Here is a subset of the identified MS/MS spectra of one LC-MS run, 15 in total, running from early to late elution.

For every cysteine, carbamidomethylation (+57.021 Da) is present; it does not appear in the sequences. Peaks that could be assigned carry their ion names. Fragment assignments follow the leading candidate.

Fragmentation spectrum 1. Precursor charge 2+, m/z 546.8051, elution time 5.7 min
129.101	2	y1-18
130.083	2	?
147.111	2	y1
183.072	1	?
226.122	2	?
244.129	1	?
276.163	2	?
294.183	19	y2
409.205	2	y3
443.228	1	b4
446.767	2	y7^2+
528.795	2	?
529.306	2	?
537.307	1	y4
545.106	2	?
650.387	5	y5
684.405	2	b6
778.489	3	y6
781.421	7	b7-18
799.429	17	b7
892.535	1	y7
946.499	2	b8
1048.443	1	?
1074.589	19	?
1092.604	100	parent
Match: EANKLKDFK
How sure: firm
Share of listed intensity explained: 83% | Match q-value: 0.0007

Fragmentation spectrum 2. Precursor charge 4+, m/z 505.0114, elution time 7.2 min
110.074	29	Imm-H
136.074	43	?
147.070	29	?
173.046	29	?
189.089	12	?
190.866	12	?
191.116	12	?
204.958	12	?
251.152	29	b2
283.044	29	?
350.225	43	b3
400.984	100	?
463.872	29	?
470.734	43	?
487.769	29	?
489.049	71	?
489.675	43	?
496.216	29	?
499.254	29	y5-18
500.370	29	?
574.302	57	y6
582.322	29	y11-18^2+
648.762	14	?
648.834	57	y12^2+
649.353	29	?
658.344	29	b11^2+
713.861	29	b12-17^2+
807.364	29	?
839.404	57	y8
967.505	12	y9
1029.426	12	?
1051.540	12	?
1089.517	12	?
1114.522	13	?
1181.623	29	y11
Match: HLVNQEDTLKHQGGDVAR
How sure: good
Share of listed intensity explained: 39% | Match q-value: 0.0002

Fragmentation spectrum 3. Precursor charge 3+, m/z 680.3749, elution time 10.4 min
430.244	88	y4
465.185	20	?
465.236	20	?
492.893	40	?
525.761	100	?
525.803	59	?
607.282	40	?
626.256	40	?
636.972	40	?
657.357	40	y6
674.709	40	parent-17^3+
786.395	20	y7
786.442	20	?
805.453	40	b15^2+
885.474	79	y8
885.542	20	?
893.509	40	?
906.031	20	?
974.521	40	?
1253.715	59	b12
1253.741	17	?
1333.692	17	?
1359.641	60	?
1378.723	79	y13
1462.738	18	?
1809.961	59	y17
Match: TKTTTKPAPEVVEQVPGTR
How sure: good
Share of listed intensity explained: 45% | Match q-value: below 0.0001

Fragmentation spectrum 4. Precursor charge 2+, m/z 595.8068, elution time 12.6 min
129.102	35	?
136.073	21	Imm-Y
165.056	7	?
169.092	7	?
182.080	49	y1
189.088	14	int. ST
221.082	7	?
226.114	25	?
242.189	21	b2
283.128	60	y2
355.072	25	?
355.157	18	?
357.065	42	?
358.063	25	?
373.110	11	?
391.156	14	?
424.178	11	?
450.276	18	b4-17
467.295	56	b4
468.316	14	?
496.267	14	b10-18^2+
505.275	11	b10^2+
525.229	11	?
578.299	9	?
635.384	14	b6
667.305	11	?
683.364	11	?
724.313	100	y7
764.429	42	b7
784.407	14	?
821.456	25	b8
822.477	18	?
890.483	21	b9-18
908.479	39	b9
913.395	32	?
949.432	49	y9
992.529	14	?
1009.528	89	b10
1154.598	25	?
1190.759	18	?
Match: KLPQPAEGSTY
How sure: firm
Share of listed intensity explained: 62% | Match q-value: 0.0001

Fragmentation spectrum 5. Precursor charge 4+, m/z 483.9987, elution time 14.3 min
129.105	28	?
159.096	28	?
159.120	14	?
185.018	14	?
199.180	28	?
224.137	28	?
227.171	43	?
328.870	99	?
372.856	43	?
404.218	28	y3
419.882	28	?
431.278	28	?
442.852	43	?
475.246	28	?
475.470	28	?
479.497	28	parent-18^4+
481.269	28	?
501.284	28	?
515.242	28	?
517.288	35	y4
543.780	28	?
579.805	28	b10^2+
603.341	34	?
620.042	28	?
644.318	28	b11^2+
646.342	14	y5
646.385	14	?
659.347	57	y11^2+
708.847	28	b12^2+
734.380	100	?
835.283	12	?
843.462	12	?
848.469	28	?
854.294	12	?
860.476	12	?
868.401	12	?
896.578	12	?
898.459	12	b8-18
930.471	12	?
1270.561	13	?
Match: TKQEEATKEIEELQEK
How sure: good
Share of listed intensity explained: 22% | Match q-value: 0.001

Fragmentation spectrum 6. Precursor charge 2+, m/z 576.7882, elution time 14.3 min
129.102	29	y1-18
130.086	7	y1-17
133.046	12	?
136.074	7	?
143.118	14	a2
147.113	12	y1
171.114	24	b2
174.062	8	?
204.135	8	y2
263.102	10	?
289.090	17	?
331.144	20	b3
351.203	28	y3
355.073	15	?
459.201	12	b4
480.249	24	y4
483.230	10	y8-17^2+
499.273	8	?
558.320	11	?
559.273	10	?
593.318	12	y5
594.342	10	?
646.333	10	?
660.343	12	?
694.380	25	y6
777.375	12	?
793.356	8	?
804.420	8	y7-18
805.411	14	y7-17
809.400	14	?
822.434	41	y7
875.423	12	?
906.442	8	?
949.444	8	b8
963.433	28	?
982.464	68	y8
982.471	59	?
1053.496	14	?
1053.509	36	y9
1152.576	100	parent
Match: VACQTIEFGK
How sure: firm
Share of listed intensity explained: 64% | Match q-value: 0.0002

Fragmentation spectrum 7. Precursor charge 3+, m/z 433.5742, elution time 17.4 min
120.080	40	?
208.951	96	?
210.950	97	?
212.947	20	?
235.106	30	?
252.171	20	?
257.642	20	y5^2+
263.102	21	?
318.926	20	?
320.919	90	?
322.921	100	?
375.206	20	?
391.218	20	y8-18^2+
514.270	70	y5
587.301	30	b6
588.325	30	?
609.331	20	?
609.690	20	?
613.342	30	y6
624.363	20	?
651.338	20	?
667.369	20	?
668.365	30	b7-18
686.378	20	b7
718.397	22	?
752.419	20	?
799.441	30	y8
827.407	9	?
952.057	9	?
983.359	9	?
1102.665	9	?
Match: GELVTSVVPNGAR
How sure: good
Share of listed intensity explained: 25% | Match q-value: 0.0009

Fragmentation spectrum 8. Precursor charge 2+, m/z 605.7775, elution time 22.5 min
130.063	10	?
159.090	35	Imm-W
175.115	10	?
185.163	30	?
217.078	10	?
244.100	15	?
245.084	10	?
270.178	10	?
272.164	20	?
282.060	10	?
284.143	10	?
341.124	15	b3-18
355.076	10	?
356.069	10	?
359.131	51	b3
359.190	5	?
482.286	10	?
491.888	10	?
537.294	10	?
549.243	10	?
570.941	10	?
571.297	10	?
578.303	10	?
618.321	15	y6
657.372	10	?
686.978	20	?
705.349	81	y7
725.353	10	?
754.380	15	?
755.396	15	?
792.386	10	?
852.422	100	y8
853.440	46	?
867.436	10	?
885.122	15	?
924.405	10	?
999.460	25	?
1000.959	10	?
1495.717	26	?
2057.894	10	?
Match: DGWFSTGDVAR
How sure: good
Share of listed intensity explained: 39% | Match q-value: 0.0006

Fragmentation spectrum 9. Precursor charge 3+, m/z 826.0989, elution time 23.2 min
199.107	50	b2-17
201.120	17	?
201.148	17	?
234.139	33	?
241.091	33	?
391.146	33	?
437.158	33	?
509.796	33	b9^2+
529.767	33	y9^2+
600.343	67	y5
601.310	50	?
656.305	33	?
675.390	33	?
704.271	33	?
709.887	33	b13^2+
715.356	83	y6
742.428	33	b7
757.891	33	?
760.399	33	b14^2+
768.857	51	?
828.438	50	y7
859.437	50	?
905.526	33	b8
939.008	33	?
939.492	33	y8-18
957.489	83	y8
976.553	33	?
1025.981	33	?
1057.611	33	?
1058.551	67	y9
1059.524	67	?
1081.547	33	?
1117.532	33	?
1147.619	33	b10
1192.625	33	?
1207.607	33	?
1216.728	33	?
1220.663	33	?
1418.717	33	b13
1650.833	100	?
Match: KSKGEVIYLEAEATEIDPVEQK
How sure: good
Share of listed intensity explained: 42% | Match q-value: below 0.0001

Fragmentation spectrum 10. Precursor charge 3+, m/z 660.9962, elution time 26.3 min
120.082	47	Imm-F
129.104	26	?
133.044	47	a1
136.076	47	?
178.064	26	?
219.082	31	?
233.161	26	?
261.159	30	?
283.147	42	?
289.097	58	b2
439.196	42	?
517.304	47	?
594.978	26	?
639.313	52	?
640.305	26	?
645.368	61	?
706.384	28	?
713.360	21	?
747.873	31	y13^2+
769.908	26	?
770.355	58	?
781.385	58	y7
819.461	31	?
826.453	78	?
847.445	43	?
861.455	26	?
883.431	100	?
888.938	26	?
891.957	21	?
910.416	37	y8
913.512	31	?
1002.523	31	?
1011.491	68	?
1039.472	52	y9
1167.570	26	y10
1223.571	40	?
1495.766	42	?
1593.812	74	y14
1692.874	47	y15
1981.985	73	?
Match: CQVVDLVKEEGSDFSIR
How sure: good
Share of listed intensity explained: 28% | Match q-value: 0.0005

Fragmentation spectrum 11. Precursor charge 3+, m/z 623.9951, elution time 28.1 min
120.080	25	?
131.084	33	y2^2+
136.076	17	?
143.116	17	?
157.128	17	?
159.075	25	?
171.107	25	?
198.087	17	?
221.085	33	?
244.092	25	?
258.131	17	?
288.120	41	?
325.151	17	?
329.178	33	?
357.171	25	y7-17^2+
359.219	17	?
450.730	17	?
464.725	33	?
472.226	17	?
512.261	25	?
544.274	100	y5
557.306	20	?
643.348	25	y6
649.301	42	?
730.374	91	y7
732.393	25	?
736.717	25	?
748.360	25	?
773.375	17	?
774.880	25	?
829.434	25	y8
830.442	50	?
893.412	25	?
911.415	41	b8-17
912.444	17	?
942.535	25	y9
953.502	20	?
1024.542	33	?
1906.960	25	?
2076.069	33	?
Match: WADLVQNTLVSVPDANK
How sure: good
Share of listed intensity explained: 31% | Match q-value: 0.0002

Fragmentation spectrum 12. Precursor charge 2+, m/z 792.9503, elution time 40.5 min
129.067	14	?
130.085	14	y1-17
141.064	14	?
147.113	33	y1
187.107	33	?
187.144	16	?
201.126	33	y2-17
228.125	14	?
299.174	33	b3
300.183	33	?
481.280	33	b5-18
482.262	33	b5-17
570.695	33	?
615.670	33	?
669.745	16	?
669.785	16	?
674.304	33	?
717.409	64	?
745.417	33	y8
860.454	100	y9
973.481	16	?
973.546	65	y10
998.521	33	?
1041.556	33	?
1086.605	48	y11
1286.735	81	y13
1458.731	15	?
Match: NALSLLLDSAIANAAK
How sure: good
Share of listed intensity explained: 55% | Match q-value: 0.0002

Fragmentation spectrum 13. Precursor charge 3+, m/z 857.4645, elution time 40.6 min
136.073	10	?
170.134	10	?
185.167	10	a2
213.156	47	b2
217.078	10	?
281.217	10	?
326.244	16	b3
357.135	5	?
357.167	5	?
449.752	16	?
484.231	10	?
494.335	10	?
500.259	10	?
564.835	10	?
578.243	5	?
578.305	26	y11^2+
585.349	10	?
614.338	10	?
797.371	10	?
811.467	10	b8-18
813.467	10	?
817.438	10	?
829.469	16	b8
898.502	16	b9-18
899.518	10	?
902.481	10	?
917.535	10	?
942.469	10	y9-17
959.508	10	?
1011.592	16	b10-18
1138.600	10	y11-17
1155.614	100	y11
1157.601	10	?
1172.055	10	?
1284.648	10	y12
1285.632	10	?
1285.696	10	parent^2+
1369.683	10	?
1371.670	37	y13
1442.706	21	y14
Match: VLIMSSVVSLVASEPVGTYGYLASK
How sure: good
Share of listed intensity explained: 59% | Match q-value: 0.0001

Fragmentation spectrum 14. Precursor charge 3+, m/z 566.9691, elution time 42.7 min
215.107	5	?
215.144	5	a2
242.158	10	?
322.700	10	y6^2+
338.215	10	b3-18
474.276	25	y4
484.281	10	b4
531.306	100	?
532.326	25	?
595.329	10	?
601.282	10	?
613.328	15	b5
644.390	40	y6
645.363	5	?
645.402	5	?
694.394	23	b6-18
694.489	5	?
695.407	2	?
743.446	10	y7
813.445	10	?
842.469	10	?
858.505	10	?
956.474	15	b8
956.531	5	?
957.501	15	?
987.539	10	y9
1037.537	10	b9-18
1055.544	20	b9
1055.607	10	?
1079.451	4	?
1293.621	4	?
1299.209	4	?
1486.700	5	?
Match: EILQEVEDVIGGLER
How sure: good
Share of listed intensity explained: 44% | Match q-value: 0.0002

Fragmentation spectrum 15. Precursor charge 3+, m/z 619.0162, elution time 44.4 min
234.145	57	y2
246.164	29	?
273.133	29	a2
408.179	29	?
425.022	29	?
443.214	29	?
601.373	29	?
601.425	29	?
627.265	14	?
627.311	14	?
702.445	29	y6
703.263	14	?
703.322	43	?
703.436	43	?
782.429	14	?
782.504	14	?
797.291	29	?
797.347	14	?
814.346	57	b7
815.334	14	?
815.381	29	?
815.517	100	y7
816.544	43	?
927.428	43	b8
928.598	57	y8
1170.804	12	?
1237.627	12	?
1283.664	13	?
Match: NWAADQQIILELLLSK
How sure: good
Share of listed intensity explained: 43% | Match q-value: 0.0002

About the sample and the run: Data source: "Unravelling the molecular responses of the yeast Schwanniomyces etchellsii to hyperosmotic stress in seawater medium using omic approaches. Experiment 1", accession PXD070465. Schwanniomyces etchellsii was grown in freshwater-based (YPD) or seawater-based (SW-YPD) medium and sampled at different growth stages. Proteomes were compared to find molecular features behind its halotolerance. Cells lysed, protein cleaned on 1D SDS-PAGE gel, trypsin digestion; nanoLC C18, 45 min gradient, TripleTOF 6600plus in SWATH mode, spectral library from gel slices. Protease for the digest: trypsin. Analysis was carried out on TripleTOF 6600+.